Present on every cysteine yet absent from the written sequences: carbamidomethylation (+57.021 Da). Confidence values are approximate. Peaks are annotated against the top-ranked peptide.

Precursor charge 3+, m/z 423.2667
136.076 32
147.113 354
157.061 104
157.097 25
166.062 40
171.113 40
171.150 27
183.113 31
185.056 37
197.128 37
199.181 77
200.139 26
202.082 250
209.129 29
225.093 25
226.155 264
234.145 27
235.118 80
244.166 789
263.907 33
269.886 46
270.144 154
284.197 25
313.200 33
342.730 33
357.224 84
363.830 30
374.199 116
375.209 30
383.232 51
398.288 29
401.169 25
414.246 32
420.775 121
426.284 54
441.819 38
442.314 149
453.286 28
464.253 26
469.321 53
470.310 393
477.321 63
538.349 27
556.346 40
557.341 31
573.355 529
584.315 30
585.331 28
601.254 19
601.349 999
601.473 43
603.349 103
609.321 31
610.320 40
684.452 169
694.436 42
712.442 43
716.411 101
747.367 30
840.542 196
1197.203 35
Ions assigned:
y1: 147.11
y6: 684.45
y6++: 342.73
y8: 840.54
y8++: 420.78
y9++: 477.32
b2: 202.08
b2-NH3: 185.06
Candidate sequences:
1) SNIIGVGVRPKK (confidence 85%)
Molecular formula: C56H102N18O15
Monoisotopic mass: 1266.7772 Da
Intensity explained: 19%
Backbone bonds with an ion: 5 of 11
Precursor neutral mass: 1266.778 Da

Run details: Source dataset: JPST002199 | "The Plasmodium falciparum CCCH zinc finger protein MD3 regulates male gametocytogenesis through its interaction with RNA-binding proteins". Experimental condition: organism: Plasmodium falciparum. Digestion enzyme: trypsin. Frag. method: HCD.